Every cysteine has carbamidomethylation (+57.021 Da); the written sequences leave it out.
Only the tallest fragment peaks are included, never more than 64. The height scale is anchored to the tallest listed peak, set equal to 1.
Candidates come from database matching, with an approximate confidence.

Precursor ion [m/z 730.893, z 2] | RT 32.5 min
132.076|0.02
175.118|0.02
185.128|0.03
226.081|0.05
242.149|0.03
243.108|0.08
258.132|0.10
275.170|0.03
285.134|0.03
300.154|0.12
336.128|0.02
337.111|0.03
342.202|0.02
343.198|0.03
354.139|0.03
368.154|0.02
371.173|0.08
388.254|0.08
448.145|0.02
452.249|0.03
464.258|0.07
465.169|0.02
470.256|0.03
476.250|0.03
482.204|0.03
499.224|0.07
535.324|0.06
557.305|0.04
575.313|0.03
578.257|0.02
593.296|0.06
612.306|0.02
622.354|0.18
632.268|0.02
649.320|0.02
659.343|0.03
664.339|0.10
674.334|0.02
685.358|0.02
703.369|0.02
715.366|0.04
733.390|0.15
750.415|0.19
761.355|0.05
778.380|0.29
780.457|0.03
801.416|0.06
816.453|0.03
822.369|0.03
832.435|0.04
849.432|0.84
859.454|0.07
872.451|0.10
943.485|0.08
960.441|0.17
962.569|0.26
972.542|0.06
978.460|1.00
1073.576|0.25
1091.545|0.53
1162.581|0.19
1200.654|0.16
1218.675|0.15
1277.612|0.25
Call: NQQQIVQSFLQK, almost certain, 99%
Elemental formula: C64H105N19O20 | Monoisotopic mass: 1459.7783 Da | Explained intensity: 25% | Cleavages seen: 9 of 11 | Neutral mass: 1459.771 Da
Explained peaks: 226.081 b2-NH3 | 243.108 b2 | 275.170 y2 | 354.139 b3-NH3 | 371.173 b3 | 388.254 y3 | 476.250 internal QSFL | 482.204 b4-NH3 | 499.224 b4 | 535.324 y4 | 612.306 b5 | 622.354 y5 | 733.390 y6-NH3 | 750.415 y6 | 962.569 y8 | 1200.654 y10-H2O | 1218.675 y10
Probable co-eluting peptide: LADALEANAEAFAR/2 at m/z 731.37, with 175.118 y1 | 185.128 b2 | 300.154 b3 | 464.258 y4 | 664.339 y6 | 778.380 y7 | 978.460 y9 | 1091.545 y10 | 1162.581 y11 | 1277.612 y12

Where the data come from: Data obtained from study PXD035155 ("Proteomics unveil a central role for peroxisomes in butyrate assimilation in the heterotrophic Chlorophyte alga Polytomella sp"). The sample originates from Polytomella sp. SAG 198.80. The proteins had been digested by trypsin. Spectra were acquired on Q Exactive HF.